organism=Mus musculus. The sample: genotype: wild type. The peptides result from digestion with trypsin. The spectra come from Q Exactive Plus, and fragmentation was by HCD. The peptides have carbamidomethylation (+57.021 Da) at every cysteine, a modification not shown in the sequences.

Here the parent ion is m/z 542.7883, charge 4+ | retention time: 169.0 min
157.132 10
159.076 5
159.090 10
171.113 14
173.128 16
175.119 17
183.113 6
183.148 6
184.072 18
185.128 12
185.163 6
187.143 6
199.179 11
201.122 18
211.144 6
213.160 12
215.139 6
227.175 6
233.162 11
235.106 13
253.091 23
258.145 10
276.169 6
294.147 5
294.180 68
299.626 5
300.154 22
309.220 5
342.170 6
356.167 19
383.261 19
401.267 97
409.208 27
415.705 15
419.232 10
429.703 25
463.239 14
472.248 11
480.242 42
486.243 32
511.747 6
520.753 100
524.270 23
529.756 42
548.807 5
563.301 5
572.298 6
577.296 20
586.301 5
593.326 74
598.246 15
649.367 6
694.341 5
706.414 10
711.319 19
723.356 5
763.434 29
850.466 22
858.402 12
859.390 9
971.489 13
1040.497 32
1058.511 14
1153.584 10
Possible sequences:
1. DHHAHLFLSIFSGILADFK - very strong
Mods: none | Calculated monoisotopic mass: 2167.1215 Da | Mass error: +1.2 ppm | Share of listed intensity explained: 70% | Bond coverage: 14 of 18 | Protein: 4-aminobutyrate aminotransferase, mitochondrial (Abat, P61922) | Species: Mus musculus | Measured neutral mass: 2167.124 Da
Assigned peaks:
b(9)-18^2: 520.753
y(5): 593.326
y(2): 294.180
b(9)^2: 529.756
y(4): 480.242
b(9)-18: 1040.497
b(8)^2: 486.243
y(7): 763.434
y(3): 409.208
b(7)^2: 429.703
b(2): 253.091
y(8): 850.466
internal LAD: 300.154
b(10)-18^2: 577.296
b(6): 711.319
b(6)^2: 356.167
internal LS: 201.122
internal LS-28: 173.128
b(5): 598.246
internal GI: 171.113
b(9): 1058.511
b(8): 971.489
internal FS: 235.106
internal LA: 185.128
b(7): 858.402
internal IL-28: 199.179
y(6): 706.414
internal LA-28: 157.132
internal SGI: 258.145
b(10)-18: 1153.584
y(2)-18: 276.169
internal LS-18: 183.113
internal IL: 227.175
b(5)^2: 299.626
b(10)^2: 586.301
b(12)-18^2: 694.341